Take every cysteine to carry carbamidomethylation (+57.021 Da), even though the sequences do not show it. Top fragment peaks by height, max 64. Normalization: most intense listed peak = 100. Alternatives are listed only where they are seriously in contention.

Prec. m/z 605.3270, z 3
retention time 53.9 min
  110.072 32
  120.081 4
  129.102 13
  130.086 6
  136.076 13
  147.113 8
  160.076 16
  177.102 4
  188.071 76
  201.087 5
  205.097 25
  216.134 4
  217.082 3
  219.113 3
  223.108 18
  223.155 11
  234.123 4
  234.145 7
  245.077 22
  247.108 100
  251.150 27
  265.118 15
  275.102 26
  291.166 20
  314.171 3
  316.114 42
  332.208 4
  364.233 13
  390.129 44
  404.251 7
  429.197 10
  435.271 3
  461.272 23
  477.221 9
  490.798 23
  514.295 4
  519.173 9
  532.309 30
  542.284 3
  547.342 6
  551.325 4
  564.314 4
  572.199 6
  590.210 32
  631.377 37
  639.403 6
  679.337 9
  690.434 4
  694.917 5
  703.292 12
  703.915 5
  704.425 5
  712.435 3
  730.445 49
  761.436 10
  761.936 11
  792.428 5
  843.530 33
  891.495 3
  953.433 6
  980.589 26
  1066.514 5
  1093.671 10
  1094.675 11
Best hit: (ac)-SYDEAILHLVVAGLGSK, confident, 99%
Molecular formula: C82H132N20O26
Theoretical neutral mass: 1812.9622 Da
Precursor mass error: -1.6 ppm
Matched intensity: 70%
Cleavages seen: 14 of 16
Protein match: Butyrophilin subfamily 2 member A1 (BTN2A1, Q7KYR7)
Protein's organism: Homo sapiens
Neutral mass: 1812.959 Da
Order taken from the database: S1-Y2, A5-I6
Labelled peaks:
147.11  y1
234.15  y2
291.17  y3
404.25  y4
461.27  y5
532.31  y6
631.38  y7
730.45  y8
843.53  y9
980.59  y10
490.80  y10++
1093.67  y11
547.34  y11++
639.40  y13++
703.92  y14++
761.44  y15++
129.10  y1-H2O
130.09  y1-NH3
216.13  y2-H2O
514.30  y6-H2O
712.44  y8-H2O
694.92  y14-H2O++
275.10  b2-H2O
390.13  b3-H2O
519.17  b4-H2O
590.21  b5-H2O
703.29  b6-H2O
953.43  b8-H2O
477.22  b8-H2O++
1066.51  b9-H2O
265.12  a2
201.09  int. EA
217.08  int. DE-CO
223.16  int. LH-CO
245.08  int. DE
251.15  int. LH
314.17  int. EAI
316.11  int. DEA
364.23  int. ILH
429.20  int. DEAI
435.27  int. AILH
110.07  immonium H
136.08  immonium Y
761.94  y15++ 13C
1094.68  y11 13C

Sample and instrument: The material is from Homo sapiens. enzyme=trypsin. The technique used to fragment the peptides was HCD.